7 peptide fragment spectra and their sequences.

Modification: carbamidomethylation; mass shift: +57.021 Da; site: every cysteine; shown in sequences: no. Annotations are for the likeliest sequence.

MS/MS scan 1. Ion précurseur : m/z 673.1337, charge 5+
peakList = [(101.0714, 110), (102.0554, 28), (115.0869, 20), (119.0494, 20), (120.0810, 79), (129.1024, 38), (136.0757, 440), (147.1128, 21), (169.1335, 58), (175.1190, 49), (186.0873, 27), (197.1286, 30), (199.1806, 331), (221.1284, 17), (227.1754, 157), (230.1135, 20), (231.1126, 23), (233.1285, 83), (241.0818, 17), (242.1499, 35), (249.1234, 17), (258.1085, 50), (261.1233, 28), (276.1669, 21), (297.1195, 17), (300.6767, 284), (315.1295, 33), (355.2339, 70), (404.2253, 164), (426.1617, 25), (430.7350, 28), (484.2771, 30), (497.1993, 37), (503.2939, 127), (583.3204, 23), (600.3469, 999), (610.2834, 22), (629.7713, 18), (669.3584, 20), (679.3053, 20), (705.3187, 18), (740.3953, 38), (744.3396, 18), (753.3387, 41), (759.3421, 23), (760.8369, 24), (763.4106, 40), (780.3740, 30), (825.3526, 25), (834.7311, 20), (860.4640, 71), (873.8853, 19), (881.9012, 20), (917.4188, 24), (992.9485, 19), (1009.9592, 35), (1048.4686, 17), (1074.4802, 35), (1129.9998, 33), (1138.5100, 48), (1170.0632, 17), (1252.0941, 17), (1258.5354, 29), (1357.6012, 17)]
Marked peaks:
mz,ion
175.1190,y1
276.1669,y2
404.2253,y3
503.2939,y4
600.3469,y5
300.6767,y5++
763.4106,y6
860.4640,y7
430.7350,y7++
1170.0632,b21++
583.3204,y5-NH3
169.1335,int PV-CO
186.0873,int GQ
197.1286,int PV
199.1806,int LL-CO
227.1754,int LL
230.1135,int QT
233.1285,int YP-CO
242.1499,int LQ
258.1085,int QE
261.1233,int YP
297.1195,int QEG-H2O
315.1295,int QEG
355.2339,int LLQ
484.2771,int LLQE
101.0714,imm(Q)
102.0554,imm(E)
120.0810,imm(F)
136.0757,imm(Y)
Leading candidate: (+42.01)-GGSFRLLQEGQALEYVCPSGFYPYPVQTR 90%
Modified residues: acetylation on the N-terminus; Formula: C153H225N39O45S; Monoisotopic mass: 3360.6237 Da; Residues the ladder does not order: G1-F21

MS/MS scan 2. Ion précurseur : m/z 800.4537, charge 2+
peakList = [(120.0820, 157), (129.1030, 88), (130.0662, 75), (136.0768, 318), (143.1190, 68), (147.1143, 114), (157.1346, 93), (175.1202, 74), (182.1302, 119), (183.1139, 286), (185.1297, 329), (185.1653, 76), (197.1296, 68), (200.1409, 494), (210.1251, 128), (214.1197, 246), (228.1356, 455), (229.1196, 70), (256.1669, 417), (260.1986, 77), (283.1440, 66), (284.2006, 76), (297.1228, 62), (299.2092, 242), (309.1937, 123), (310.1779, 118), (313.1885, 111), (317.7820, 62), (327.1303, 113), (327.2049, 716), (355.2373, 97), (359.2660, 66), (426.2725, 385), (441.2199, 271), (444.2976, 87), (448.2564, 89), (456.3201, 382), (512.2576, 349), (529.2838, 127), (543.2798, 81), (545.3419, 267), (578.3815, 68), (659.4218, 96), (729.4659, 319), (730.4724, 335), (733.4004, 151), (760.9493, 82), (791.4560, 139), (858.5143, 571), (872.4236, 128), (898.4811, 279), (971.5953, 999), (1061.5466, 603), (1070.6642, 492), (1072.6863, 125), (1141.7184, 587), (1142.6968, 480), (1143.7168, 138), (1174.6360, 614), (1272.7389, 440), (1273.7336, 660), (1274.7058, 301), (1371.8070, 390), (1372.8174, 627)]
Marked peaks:
mz,ion
175.1202,y1
444.2976,y4
545.3419,y5
729.4659,y7
858.5143,y8
971.5953,y9
1070.6642,y10
1272.7389,y12
1371.8070,y13
228.1356,b2
327.2049,b3
529.2838,b5
210.1251,b2-H2O
309.1937,b3-H2O
310.1779,b3-NH3
441.2199,b4-NH3
512.2576,b5-NH3
200.1409,a2
299.2092,a3
791.4560,precursor-NH3++
157.1346,int AL-CO
185.1297,int AL
284.2006,int AVL
730.4724,y7 isotope
1273.7336,y12 isotope
1372.8174,y13 isotope
Leading candidate: QVVMAVLEALTGVLR at M+1 90%
Modified residues: none; Formula: C71H127N19O20S; Monoisotopic mass: 1597.9225 Da; Residues the ladder does not order: Q1-V2, M4-A5, A9-L10, G12-L14

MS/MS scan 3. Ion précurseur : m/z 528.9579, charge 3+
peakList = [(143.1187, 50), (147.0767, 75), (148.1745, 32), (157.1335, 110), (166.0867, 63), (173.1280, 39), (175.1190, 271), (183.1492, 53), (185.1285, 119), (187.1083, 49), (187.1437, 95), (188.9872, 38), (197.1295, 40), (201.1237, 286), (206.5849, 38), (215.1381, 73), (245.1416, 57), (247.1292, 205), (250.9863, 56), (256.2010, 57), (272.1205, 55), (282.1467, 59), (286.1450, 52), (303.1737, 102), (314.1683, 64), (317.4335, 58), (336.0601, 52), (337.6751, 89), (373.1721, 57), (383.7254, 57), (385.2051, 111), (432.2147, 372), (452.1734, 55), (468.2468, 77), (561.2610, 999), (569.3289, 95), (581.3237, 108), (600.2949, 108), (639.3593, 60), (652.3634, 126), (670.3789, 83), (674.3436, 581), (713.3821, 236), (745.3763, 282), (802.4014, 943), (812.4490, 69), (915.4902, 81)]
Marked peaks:
mz,ion
175.1190,y1
303.1737,y2
432.2147,y3
561.2610,y4
674.3436,y5
337.6751,y5++
745.3763,y6
802.4014,y7
915.4902,y8
185.1285,b2
385.2051,b4
569.3289,b6
670.3789,b7
652.3634,b7-H2O
157.1335,a2
187.1437,int TL-CO
197.1295,int TL-H2O
215.1381,int TL
272.1205,int AAE
314.1683,int AEL
Leading candidate: LAAELATLGALEQ(+0.98)QR 90%; else LAAELATLGALEQQ(+0.98)R 10%
Modified residues: deamidation on Q13; Formula: C68H117N19O24; Monoisotopic mass: 1583.8519 Da; Residues the ladder does not order: L1-A2, A3-E4, L5-A6

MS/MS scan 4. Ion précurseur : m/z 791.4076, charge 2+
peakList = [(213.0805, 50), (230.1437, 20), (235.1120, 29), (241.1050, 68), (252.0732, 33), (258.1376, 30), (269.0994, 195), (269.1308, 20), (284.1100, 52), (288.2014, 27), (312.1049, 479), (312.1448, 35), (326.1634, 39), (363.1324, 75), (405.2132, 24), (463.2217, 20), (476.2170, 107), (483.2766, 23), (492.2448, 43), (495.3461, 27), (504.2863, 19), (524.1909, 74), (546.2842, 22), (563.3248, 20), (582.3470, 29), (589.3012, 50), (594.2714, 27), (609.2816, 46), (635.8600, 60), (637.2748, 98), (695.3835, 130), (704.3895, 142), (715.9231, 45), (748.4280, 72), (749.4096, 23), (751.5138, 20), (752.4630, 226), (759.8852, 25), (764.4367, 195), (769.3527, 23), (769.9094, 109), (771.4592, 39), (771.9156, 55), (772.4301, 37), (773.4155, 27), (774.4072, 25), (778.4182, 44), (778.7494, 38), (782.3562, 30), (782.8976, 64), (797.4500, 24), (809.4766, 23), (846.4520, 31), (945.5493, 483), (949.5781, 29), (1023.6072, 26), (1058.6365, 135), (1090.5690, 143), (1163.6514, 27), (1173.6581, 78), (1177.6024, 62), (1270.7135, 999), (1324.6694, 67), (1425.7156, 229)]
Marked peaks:
mz,ion
563.3248,y5
945.5493,y9
1058.6365,y10
1173.6581,y11
1270.7135,y12
635.8600,y12++
704.3895,y13++
524.1909,b4
637.2748,b5
695.3835,y13-H2O++
609.2816,a5
782.8976,precursor-NH3++
Leading candidate: (+43.01)-MHPDIPVSVIFGAR 90%
Modified residues: carbamylation on the N-terminus; Formula: C71H112N20O19S; Monoisotopic mass: 1580.8133 Da; Residues the ladder does not order: P6-V9, I10-R14

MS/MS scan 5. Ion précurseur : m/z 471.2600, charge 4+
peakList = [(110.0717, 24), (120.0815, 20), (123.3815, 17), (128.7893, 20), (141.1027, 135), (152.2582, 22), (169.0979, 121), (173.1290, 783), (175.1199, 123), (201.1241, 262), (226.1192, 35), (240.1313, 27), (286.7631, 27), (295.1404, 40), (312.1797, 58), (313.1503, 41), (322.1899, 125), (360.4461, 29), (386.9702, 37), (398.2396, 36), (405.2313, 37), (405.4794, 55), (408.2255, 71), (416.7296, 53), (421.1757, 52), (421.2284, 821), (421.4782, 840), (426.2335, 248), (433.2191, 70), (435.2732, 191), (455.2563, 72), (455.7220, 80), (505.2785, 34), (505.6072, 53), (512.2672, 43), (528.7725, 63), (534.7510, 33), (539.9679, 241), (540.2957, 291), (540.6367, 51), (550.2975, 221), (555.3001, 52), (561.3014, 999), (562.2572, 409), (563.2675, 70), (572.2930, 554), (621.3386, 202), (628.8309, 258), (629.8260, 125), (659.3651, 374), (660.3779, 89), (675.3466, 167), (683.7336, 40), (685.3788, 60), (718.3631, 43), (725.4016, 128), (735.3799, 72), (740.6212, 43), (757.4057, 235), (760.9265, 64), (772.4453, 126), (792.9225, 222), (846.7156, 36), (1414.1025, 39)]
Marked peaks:
mz,ion
175.1199,y1
312.1797,y2
659.3651,y5
772.4453,y6
455.2563,y7++
528.7725,y8++
572.2930,y9++
628.8309,y10++
685.3788,y11++
757.4057,y13++
505.2785,y13+++
792.9225,y14++
561.3014,y15+++
421.2284,y15++++
201.1241,b2
426.2335,b5
540.2957,y9-CH4SO++
725.4016,y13-CH4SO++
760.9265,y14-CH4SO++
408.2255,b5-H2O
173.1290,a2
398.2396,a5
141.1027,int PA-CO
169.0979,int PA
226.1192,int PAG
313.1503,int PAGS
322.1899,int ALH
110.0717,imm(H)
421.4782,y15++++ isotope
Leading candidate: SLPAGSLISM(+15.99)HIYALHR 99%
Modified residues: oxidation on M10; Formula: C84H136N24O23S; Monoisotopic mass: 1880.9931 Da; Residues the ladder does not order: S1-L2, Y13-L15

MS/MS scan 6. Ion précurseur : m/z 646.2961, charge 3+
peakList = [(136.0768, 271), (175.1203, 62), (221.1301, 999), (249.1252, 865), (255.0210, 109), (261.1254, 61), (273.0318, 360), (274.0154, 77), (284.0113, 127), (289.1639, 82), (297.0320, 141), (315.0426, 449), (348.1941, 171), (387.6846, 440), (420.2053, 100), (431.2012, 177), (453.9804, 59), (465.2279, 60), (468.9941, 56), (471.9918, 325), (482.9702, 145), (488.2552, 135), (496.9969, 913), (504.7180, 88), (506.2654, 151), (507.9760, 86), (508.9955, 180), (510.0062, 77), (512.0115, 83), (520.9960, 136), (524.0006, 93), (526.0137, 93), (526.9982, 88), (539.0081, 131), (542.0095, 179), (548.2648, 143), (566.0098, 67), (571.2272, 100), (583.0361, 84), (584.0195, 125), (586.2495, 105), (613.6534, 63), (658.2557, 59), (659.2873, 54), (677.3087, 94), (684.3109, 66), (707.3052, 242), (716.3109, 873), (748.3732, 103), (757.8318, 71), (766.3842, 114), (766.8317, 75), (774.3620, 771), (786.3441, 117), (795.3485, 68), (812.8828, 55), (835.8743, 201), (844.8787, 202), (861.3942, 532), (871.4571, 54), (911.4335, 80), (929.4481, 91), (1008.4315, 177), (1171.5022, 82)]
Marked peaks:
mz,ion
175.1203,y1
289.1639,y2
420.2053,y3
548.2648,y4
677.3087,y5
774.3620,y6
387.6846,y6++
861.3942,y7
431.2012,y7++
1008.4315,y8
504.7180,y8++
1171.5022,y9
586.2495,y9++
716.3109,y11++
766.8317,y12++
795.3485,y13++
844.8787,y14++
249.1252,b2
348.1941,b3
506.2654,b5
766.3842,b7
929.4481,b8
684.3109,y11-CH4SO++
707.3052,y11-H2O++
757.8318,y12-H2O++
786.3441,y13-H2O++
812.8828,y14-CH4SO++
835.8743,y14-H2O++
488.2552,b5-H2O
748.3732,b7-H2O
911.4335,b8-H2O
221.1301,a2
261.1254,int PY
571.2272,int PYYM(+15.99)
658.2557,int PYYM(+15.99)S
136.0768,imm(Y)
Leading candidate: TFVGTPYYM(+15.99)SPEQMNR 99%
Modified residues: oxidation on M9; Formula: C85H125N21O27S2; Monoisotopic mass: 1935.8495 Da; Residues the ladder does not order: T1-F2, P6-Y7

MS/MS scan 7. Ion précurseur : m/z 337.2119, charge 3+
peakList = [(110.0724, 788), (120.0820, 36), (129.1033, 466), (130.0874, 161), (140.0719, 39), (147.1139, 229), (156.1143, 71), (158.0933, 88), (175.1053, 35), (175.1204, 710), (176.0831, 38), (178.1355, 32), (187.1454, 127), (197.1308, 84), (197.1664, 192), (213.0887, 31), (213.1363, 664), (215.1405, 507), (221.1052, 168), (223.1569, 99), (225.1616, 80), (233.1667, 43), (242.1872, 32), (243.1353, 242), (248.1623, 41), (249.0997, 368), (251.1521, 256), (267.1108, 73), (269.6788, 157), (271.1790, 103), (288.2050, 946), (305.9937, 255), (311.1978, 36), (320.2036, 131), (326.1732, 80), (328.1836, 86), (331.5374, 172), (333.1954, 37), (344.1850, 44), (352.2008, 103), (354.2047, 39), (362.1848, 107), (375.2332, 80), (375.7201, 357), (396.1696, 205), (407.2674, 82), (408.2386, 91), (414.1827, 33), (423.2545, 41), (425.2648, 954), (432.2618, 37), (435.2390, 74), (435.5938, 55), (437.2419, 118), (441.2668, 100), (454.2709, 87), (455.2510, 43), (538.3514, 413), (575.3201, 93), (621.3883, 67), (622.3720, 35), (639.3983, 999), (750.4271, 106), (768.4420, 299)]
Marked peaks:
mz,ion
175.1204,y1
288.2050,y2
425.2648,y3
213.1363,y3++
538.3514,y4
269.6788,y4++
639.3983,y5
320.2036,y5++
768.4420,y6
441.2668,y7++
242.1872,b2
158.0933,y1-NH3
271.1790,y2-NH3
408.2386,y3-NH3
621.3883,y5-H2O
622.3720,y5-NH3
311.1978,y5-H2O++
750.4271,y6-H2O
375.7201,y6-H2O++
432.2618,y7-H2O++
225.1616,b2-NH3
354.2047,b3-NH3
454.2709,b4-H2O
455.2510,b4-NH3
331.5374,precursor-NH3+++
187.1454,int TL-CO
197.1308,int TL-H2O
215.1405,int TL
223.1569,int LH-CO
243.1353,int LQ(+0.98)
251.1521,int LH
326.1732,int LQ(+0.98)T-H2O
344.1850,int LQ(+0.98)T
352.2008,int TLH
110.0724,imm(H)
Leading candidate: KLQ(+0.98)TLHLR 99%
Modified residues: deamidation on Q3; Formula: C45H80N14O12; Monoisotopic mass: 1008.6080 Da; Residues the ladder does not order: none

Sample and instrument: organism=Homo sapiens. Proteins were proteolysed with trypsin. How were the ions fragmented? By HCD.